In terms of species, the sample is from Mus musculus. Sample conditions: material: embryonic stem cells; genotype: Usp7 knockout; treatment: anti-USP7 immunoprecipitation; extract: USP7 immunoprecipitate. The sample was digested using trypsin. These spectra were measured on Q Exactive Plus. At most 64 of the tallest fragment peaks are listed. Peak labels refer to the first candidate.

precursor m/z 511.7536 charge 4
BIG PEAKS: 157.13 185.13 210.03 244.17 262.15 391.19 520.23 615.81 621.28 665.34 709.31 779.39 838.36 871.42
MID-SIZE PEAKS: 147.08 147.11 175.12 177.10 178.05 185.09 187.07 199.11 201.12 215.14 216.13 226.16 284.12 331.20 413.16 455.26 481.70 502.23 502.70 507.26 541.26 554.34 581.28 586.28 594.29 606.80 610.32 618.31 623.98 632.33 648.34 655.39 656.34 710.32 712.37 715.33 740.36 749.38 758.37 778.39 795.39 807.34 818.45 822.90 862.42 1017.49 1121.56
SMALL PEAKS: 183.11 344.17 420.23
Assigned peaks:
175.12 y1+ +R
262.15 y2+ +S
391.19 y3+ +E
520.23 y4+ +E
621.28 y5+ +T
807.34 y7+ +GE
1017.49 y9+ +PL
615.81 y11++ +GR
665.34 y12++ +V
758.37 y14++ +GE
822.90 y15++ +E
581.28 y16+++ +P
623.98 y17+++ +K
586.28 b6+
715.33 b7+ +E
871.42 b9+ +VG
712.37 b14++
502.23 y4-H2O+
606.80 y11-H2O++
656.34 y12-H2O++
749.38 y14-H2O++
862.42 y16-H2O++
610.32 b12-H2O++
147.08 a2+
507.26 parent-H2O++++
187.07 internal EG
216.13 internal SK
226.16 internal KP
284.12 internal PEG
413.16 internal PEGE
Best candidate: SSKPEGEVGRPLGETEESR (near certain, 99%)
Formula: C83H138N26O34
Precursor mass error: -0.8 ppm
Intensity explained: 49%
Backbone bonds with an ion: 15 of 18
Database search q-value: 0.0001
Source protein: Signal-induced proliferation-associated 1-like protein 3 (Sipa1l3, G3X9J0)
Residues: 300-318
Protein's organism: Mus musculus
Observed mass: 2042.985 Da